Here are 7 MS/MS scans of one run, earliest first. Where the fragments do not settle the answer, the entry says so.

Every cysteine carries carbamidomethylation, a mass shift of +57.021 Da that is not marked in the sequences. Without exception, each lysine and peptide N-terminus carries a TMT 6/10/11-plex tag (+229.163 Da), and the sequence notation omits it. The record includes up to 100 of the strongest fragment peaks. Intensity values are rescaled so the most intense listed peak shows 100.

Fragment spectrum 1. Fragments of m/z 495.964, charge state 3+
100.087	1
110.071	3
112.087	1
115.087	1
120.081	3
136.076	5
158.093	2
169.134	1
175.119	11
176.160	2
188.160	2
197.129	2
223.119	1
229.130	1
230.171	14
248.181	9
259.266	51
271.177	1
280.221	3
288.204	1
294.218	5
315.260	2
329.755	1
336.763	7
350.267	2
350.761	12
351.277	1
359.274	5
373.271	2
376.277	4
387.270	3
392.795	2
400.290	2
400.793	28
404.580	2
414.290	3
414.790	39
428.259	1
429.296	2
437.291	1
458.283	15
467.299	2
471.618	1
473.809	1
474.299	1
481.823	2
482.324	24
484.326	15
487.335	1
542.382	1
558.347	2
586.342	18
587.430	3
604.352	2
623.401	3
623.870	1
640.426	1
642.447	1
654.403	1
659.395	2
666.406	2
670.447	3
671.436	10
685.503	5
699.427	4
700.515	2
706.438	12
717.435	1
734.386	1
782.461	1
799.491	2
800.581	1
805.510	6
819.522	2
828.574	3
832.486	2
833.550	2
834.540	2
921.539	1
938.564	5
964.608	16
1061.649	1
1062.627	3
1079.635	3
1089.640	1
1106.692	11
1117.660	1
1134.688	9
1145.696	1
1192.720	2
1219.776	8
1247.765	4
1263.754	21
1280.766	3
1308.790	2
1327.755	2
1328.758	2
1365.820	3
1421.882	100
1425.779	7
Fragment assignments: [(175.119, "y1 +R"), (288.204, "y2 +I"), (387.270, "y3 +V"), (484.326, "y4 +P"), (640.426, "y5 +R"), (458.283, "b2 +LN(deam)"), (586.342, "b3 +Q"), (699.427, "b4 +I"), (158.093, "y1-NH3"), (271.177, "y2-NH3"), (467.299, "y4-NH3"), (623.401, "y5-NH3"), (964.608, "y8-CH4SO"), (1079.635, "y9-CH4SO"), (782.461, "b5-CH4SO"), (938.564, "b6-CH4SO"), (1134.688, "b8-CH4SO"), (1247.765, "b9-CH4SO"), (315.260, "a1"), (558.347, "a3"), (112.087, "immonium R-NH3"), (230.171, "cleaved tag")]
Shortlist:
* LN(deam)QIM(ox)RPVIR | probable
Share of listed intensity explained: 22%
Bond coverage: 8 of 9
Neutral mass: 1484.870 Da

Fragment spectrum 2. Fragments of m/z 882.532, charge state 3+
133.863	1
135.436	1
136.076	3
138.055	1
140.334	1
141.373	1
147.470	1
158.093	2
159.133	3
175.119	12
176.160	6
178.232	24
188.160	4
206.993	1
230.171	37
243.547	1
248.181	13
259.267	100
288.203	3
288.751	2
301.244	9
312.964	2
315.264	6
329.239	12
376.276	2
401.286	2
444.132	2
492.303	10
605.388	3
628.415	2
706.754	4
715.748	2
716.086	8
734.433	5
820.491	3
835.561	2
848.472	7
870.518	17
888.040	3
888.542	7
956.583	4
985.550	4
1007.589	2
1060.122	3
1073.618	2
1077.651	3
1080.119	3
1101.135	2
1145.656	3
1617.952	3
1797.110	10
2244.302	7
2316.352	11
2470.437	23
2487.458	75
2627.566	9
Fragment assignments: [(175.119, "y1 +R"), (288.203, "y2 +L"), (401.286, "y3 +I"), (628.415, "y5 +QV"), (870.518, "y7 +QN"), (985.550, "y8 +D"), (1797.110, "y11 +PKK"), (2316.352, "y15"), (329.239, "b1 +V"), (492.303, "b2 +Y"), (605.388, "b3 +L"), (734.433, "b4 +E"), (848.472, "b5 +N"), (888.040, "b9^2+"), (2244.302, "b13"), (158.093, "y1-NH3"), (301.244, "a1"), (136.076, "immonium Y"), (230.171, "cleaved tag"), (888.542, "b9^2+ iso1")]
Shortlist:
* VYLENPKKDQNQVILR via the M+1 peak | confident
Share of listed intensity explained: 34%
Bond coverage: 11 of 15
Neutral mass: 2644.574 Da (M+1 peak)

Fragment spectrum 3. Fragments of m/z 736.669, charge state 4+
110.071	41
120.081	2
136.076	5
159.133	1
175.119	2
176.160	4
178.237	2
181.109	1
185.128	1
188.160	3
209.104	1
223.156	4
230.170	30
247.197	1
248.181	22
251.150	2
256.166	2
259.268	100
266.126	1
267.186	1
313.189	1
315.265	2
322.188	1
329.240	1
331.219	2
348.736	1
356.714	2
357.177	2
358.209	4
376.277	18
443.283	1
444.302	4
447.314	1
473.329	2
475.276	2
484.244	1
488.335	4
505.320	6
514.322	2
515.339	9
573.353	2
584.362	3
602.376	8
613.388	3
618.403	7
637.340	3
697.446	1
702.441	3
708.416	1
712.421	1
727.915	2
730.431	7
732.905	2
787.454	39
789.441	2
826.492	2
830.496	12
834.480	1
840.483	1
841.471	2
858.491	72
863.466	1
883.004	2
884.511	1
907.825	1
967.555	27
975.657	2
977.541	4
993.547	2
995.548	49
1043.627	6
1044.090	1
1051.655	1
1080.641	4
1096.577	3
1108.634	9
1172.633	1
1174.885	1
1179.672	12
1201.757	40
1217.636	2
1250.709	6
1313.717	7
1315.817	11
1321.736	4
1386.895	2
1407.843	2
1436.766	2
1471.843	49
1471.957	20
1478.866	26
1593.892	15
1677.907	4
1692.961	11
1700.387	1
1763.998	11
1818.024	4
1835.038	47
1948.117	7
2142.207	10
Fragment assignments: [(376.277, "y1 +K"), (505.320, "y2 +E"), (618.403, "y3 +L"), (975.657, "y4 +K"), (488.335, "y4^2+"), (1201.757, "y6 +PE"), (1478.866, "y8 +YN"), (1593.892, "y9 +D"), (1692.961, "y10 +V"), (1763.998, "y11 +A"), (1835.038, "y12 +A"), (1948.117, "y13 +I"), (331.219, "b1 +T"), (444.302, "b2 +L"), (515.339, "b3 +A"), (602.376, "b4 +S"), (730.431, "b5 +Q"), (787.454, "b6 +G"), (858.491, "b7 +A"), (995.548, "b8 +H"), (1108.634, "b9 +I"), (1179.672, "b10 +A"), (1250.709, "b11 +A"), (732.905, "b13^2+ +VD"), (1818.024, "y12-NH3"), (584.362, "b4-H2O"), (712.421, "b5-H2O"), (840.483, "b7-H2O"), (841.471, "b7-NH3"), (977.541, "b8-H2O"), (702.441, "a5"), (830.496, "a7"), (967.555, "a8"), (1080.641, "a9"), (1471.843, "precursor^2+"), (181.109, "int. AH-CO"), (185.128, "int. LA"), (209.104, "int. AH"), (223.156, "int. HI-CO"), (251.150, "int. HI"), (256.166, "int. IAA"), (266.126, "int. GAH"), (322.188, "int. AHI"), (357.177, "int. AAVD"), (697.446, "int. PEKL"), (826.492, "int. PEKLE"), (110.071, "immonium H"), (136.076, "immonium Y"), (230.170, "cleaved tag")]
Shortlist:
* TLASQGAHIAAVDYNPEKLEK via the M+1 peak | confident
Share of listed intensity explained: 70%
Bond coverage: 18 of 20
Neutral mass: 2942.647 Da (M+1 peak)

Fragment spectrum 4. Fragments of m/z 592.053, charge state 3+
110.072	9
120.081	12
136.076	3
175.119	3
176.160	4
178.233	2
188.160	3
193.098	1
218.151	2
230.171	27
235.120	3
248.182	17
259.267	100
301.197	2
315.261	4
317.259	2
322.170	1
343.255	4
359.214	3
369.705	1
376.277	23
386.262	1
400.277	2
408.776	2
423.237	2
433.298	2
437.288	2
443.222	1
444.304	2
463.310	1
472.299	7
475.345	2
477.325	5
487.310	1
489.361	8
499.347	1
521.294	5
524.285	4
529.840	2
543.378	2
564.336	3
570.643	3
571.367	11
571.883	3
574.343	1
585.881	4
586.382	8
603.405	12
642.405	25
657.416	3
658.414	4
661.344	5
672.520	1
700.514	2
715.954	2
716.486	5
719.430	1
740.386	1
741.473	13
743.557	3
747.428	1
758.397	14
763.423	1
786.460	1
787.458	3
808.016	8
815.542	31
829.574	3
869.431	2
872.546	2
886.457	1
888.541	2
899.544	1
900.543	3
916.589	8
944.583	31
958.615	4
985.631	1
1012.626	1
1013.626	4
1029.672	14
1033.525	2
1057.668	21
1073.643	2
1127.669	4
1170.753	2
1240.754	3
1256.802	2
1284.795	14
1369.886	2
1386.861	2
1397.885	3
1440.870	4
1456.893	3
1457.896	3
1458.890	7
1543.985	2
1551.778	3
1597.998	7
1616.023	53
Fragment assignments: [(376.277, "y1 +K"), (489.361, "y2 +I"), (603.405, "y3 +N"), (716.486, "y4 +I"), (829.574, "y5 +L"), (958.615, "y6 +E"), (1073.643, "y7 +D"), (715.954, "y8^2+ +K"), (343.255, "b1 +L"), (700.514, "b2 +K"), (815.542, "b3 +D"), (944.583, "b4 +E"), (1057.668, "b5 +L"), (1170.753, "b6 +I"), (585.881, "b6^2+"), (1284.795, "b7 +N"), (1397.885, "b8 +I"), (586.382, "y3-NH3"), (315.261, "a1"), (672.520, "a2"), (916.589, "a4"), (1029.672, "a5"), (1256.802, "a7"), (1369.886, "a8"), (230.171, "cleaved tag")]
Shortlist:
* LKDELINIK via the M+1 peak | confident
Share of listed intensity explained: 35%
Bond coverage: 8 of 8
Neutral mass: 1773.137 Da (M+1 peak)

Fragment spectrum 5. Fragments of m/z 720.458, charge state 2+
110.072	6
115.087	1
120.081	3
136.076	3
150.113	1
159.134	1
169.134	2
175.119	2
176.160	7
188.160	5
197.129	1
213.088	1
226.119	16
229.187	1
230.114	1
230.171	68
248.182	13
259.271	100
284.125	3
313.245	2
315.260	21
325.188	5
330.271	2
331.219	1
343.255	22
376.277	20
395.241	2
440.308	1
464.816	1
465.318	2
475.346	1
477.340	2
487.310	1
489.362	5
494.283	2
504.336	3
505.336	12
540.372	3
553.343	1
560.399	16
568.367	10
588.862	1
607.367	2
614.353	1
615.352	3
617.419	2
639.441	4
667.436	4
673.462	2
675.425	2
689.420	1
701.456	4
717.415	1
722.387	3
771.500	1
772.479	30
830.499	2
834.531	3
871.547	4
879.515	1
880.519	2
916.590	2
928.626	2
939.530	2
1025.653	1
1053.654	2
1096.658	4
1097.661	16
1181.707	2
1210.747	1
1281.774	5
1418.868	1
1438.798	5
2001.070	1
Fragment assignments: [(376.277, "y1 +K"), (489.362, "y2 +L"), (560.399, "y3 +A"), (675.425, "y4 +D"), (772.479, "y5 +P"), (871.547, "y6 +V"), (1096.658, "y8 +PQ"), (343.255, "b1 +L"), (440.308, "b2 +P"), (568.367, "b3 +Q"), (667.436, "b4 +V"), (879.515, "b6 +PD"), (315.260, "a1"), (540.372, "a3"), (639.441, "a4"), (284.125, "int. PDA"), (325.188, "int. PQV"), (230.171, "cleaved tag"), (880.519, "b6 iso1"), (1097.661, "y8 iso1")]
Shortlist:
* LPQVPDALK via the M+1 peak | confident
Share of listed intensity explained: 50%
Bond coverage: 8 of 8
Neutral mass: 1438.901 Da (M+1 peak)

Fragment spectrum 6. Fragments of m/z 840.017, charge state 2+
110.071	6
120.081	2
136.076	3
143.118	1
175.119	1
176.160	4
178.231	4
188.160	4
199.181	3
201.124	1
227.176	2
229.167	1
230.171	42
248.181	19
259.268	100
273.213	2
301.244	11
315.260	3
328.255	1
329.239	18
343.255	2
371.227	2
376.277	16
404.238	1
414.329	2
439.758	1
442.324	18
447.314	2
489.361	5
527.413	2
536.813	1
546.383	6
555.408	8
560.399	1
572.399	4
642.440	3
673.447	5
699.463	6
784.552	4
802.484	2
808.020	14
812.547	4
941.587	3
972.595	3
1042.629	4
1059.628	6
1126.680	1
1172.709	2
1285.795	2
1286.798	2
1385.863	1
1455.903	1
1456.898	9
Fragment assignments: [(376.277, "y1 +K"), (489.361, "y2 +I"), (329.239, "b1 +V"), (442.324, "b2 +L"), (555.408, "b3 +I"), (642.440, "b4 +S"), (699.463, "b5 +G"), (812.547, "b6 +I"), (941.587, "b7 +E"), (1042.629, "b8 +T"), (572.399, "y3-CH4SO"), (673.447, "y4-CH4SO"), (802.484, "y5-CH4SO"), (972.595, "y7-CH4SO"), (1059.628, "y8-CH4SO"), (1172.709, "y9-CH4SO"), (1285.795, "y10-CH4SO"), (301.244, "a1"), (414.329, "a2"), (527.413, "a3"), (784.552, "a6"), (371.227, "int. LISG"), (230.171, "cleaved tag"), (1286.798, "y10-CH4SO iso1")]
Shortlist:
* VLISGIETM(ox)IK via the M+1 peak | confident
Share of listed intensity explained: 47%
Bond coverage: 10 of 10
Neutral mass: 1678.019 Da (M+1 peak)

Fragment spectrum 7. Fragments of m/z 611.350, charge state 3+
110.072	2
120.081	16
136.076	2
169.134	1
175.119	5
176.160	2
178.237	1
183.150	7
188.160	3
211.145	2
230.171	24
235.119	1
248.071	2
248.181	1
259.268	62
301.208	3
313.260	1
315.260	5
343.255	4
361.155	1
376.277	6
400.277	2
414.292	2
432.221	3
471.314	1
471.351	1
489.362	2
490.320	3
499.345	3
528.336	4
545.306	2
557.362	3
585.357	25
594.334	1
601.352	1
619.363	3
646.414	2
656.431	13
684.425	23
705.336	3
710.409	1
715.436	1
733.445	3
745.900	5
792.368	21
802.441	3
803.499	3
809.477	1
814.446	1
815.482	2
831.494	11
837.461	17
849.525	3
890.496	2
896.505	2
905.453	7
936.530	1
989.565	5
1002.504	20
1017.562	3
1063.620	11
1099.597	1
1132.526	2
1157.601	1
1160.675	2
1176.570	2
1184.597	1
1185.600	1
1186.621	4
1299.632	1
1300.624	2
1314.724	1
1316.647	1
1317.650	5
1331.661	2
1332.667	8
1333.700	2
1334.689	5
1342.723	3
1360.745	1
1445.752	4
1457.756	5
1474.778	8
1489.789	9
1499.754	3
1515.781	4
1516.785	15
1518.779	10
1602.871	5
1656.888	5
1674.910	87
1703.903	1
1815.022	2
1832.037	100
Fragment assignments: nothing assigned
Shortlist: no peptide assigned
Neutral mass: 1831.028 Da

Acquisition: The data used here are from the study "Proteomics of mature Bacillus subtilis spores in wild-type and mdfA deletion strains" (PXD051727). Material from Bacillus subtilis PY79 was analysed. Sample conditions: strain: PY79; material: mature spores; extract: high pH reversed-phase peptide fraction; fraction: 6. The digestion used trypsin. Spectrometer: Orbitrap Fusion.